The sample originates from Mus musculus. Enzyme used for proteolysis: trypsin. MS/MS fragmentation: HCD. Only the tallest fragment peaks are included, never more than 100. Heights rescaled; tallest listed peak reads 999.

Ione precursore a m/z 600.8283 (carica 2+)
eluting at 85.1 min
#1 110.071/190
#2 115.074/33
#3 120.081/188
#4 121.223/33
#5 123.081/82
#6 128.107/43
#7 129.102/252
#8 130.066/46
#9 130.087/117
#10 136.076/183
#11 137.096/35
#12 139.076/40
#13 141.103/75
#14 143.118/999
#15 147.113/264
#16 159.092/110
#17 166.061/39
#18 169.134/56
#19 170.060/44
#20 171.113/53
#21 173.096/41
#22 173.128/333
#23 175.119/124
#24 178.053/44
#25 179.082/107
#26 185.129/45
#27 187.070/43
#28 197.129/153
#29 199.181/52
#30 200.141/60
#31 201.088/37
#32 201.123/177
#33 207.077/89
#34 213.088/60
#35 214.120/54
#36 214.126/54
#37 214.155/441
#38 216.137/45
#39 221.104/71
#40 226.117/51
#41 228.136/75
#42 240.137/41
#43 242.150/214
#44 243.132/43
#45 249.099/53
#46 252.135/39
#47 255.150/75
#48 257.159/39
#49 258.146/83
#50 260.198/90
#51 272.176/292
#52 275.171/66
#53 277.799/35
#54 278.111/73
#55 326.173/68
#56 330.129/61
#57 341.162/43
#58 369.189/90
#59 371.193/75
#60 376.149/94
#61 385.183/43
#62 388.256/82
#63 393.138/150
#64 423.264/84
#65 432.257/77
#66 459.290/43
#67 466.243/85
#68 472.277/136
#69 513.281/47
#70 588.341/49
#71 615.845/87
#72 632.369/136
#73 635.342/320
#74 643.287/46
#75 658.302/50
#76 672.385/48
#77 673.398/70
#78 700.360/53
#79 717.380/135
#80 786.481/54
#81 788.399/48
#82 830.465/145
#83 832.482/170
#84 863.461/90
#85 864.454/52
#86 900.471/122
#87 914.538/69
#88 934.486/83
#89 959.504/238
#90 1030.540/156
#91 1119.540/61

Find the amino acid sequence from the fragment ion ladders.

The precursor has m/z 600.8283 and charge 2+, which gives a neutral mass of 1199.642 Da.

y ions read from the C-terminal end; the starting point is water plus a proton (19.018):
y1 147.113: +128.095 = K
y2 275.171: +128.058 = Q
y3 388.256: +113.085 = L/I
y4 459.290: +71.034 = A
y5 588.341: +129.051 = E
y6 717.380: +129.039 = E
y7 830.465: +113.085 = L/I
y8 959.504: +129.039 = E
y9 1030.540: +71.036 = A
Remainder from the last y ion to MH+: 170.11 = L/I with the terminal +57.02

b ladder, starting at 1.007 for a proton, read from the N-terminus:
b1 171.113: +170.106 = L/I with the terminal +57.02
b2 242.150: +71.037 = A
b3 371.193: +129.043 = E

It matches [Carbamidomethyl]-LAELEEALQK, which is 1199.640 Da by calculation. Caveat: nothing in these steps tells L from I.

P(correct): 85%
Identified fragments:
mz,ion
143.118,a1
214.155,a2
147.113,y1
129.102,y1-H2O
959.504,y8
242.150,b2
1030.540,y9
830.465,y7
717.380,y6
130.087,y1-NH3
258.146,y2-NH3
388.256,y3
371.193,b3
275.171,y2
330.129,int. EEA
700.360,y6-NH3
171.113,b1
588.341,y5
459.290,y4
257.159,y2-H2O